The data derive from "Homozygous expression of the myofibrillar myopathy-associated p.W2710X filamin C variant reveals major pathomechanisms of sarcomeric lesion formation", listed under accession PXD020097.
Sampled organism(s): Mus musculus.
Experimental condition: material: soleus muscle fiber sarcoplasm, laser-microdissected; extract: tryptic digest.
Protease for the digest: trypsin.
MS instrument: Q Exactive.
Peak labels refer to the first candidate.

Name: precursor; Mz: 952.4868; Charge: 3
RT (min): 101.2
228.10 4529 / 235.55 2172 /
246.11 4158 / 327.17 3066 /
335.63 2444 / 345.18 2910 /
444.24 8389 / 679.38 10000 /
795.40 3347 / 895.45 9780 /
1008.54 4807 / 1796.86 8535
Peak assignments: y5 679.38 | y7 +TD 895.45 | y8 +I 1008.54 | y16 1796.86 | b2 +[Carbamidomethyl]-TS 246.11 | b3 +V 345.18 | b4 +V 444.24 | b2-H2O 228.10 | b3-H2O 327.17
Top candidate: [Carbamidomethyl]-TSVVLSWTKPDFDGGSIITDYLVER (40%)
Precursor neutral mass: 2854.439 Da